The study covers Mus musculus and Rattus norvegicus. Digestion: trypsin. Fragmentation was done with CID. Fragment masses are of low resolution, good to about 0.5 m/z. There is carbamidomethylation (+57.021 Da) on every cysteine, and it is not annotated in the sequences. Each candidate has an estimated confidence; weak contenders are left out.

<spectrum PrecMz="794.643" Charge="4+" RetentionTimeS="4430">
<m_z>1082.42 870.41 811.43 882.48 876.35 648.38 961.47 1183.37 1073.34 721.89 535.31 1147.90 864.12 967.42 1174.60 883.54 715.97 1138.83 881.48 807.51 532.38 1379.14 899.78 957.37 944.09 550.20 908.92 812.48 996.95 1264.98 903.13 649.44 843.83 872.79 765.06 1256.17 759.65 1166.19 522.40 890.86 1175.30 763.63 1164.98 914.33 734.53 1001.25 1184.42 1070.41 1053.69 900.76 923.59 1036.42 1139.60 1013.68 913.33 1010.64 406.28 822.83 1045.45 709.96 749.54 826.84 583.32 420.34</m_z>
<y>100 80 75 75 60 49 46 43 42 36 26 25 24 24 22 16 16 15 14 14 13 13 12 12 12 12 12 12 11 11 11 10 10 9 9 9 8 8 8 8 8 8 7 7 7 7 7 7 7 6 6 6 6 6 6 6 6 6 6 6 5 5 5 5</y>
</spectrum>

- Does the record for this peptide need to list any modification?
  None to report.

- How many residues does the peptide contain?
  It has 28 residues.

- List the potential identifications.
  {"YLSSVPSNFIGHLQSLTFNGMAYIDLCK": "secure"}

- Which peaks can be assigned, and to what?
    420.34 y(3)
  535.31 y(4)
  648.38 y(5)
  811.43 y(6)
  406.28 y(6)^2
  882.48 y(7)
  1013.68 y(8)
  1070.41 y(9)
  843.83 y(22)^3
  876.35 y(23)^3
  550.20 b(5)
  734.53 b(7)
  872.79 b(16)^2
  1082.42 b(20)^2
  1147.90 b(21)^2
  1183.37 b(22)^2
  1379.14 b(25)^2
  532.38 b(5)-H2O
  763.63 b(14)-H2O^2
  1073.34 b(20)-H2O^2
  1138.83 b(21)-H2O^2
  522.40 a(5)
  967.42 y(26)^3 or a(9)
  996.95 b(18)^2 or y(17)-H2O^2
  1264.98 b(23)^2 or y(22)^2
  649.44 y(5)+i
  812.48 y(6)+i
  883.54 y(7)+i

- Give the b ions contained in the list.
  b5, b7, b16, b20, b21, b22 and b25.